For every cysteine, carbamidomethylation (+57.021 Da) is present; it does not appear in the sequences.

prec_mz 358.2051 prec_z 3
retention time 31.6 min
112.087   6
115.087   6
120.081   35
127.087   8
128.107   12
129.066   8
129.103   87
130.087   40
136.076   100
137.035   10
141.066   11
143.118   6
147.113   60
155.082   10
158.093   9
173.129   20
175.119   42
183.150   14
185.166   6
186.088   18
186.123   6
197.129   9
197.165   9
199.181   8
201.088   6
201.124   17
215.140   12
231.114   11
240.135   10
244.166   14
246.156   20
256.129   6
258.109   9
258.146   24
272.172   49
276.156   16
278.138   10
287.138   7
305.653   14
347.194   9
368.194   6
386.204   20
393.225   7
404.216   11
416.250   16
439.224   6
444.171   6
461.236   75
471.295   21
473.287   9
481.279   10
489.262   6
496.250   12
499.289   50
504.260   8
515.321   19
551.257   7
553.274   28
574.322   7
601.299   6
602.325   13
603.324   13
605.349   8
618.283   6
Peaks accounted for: [(120.081, "b(3)-H2O++"), (129.103, "y(1)-H2O"), (130.087, "y(1)-NH3"), (147.113, "y(1)"), (186.088, "GGA internal"), (240.135, "b(3)-NH3"), (258.109, "AGE internal"), (258.146, "y(2)-H2O"), (276.156, "y(2)"), (347.194, "y(3)"), (368.194, "b(4)-H2O"), (386.204, "b(4)"), (404.216, "y(4)"), (461.236, "y(5)"), (471.295, "a(5)"), (481.279, "b(5)-H2O"), (499.289, "b(5)"), (574.322, "y(6)")]
Top candidate: KAGELIGGAEK
P(correct): 0.99
Mods: none; Theoretical neutral mass: 1071.5924 Da; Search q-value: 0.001; Measured neutral mass: 1071.593 Da; Stretches of unproven order: K1-E4

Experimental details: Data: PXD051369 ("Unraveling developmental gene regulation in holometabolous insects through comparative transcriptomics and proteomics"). The sample comes from Bombyx mori. Experimental condition: material: whole animal; time: pupa, day 3 post-pupation; stage: pupa. Digestion enzyme: trypsin. The spectra come from Orbitrap Exploris 480, and fragmentation was by HCD.